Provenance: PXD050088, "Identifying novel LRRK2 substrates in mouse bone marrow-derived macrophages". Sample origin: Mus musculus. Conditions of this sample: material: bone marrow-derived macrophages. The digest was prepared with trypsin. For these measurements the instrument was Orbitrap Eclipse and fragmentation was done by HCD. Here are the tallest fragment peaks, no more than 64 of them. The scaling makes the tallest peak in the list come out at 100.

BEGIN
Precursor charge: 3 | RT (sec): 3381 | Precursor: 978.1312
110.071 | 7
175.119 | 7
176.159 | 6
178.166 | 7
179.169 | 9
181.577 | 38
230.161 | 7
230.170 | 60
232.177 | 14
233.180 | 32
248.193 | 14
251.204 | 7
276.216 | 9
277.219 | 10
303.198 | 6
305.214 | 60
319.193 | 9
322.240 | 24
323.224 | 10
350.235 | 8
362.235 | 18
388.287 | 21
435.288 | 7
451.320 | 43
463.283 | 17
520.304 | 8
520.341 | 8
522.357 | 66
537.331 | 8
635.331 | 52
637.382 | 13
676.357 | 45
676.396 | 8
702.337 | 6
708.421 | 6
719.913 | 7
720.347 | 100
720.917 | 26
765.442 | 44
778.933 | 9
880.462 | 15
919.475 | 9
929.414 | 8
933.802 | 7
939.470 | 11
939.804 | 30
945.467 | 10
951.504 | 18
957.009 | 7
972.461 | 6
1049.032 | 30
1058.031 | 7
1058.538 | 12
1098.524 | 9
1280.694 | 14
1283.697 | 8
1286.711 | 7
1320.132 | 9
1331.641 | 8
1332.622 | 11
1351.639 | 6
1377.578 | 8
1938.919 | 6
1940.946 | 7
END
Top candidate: [TMTpro]-TGDC[Carbamidomethyl]S[Phospho]DEEVDGK[TMTpro]ADGADAK[TMTpro]
How sure: confident
Elemental formula: C98[13C]21H194N25[15N]6O49PS | Calculated mass: 2931.3627 Da | Error: +3.1 ppm | Cleavages seen: 10 of 18 | Protein: Myosin-9 (Myh9, Q8VDD5) | Protein positions: 1939-1957 | Neutral mass: 2931.372 Da | Specificity: one end was not made by the enzyme | Order taken from the database: T1-G2, D3-D6, E7-D10, G11-K12
Peak identities:
* 451.320 = y1
* 522.357 = y2
* 637.382 = y3
* 319.193 = y3^2
* 708.421 = y4
* 765.442 = y5
* 880.462 = y6
* 951.504 = y7
* 720.917 = y9^2
* 957.009 = y13^2
* 463.283 = b2
* 1049.032 = y15-H3PO4^2
* 435.288 = a2
* 945.467 = p-H3PO4^3
* 676.396 = internal-DGK[TMTpro]A
* 305.214 = tag ion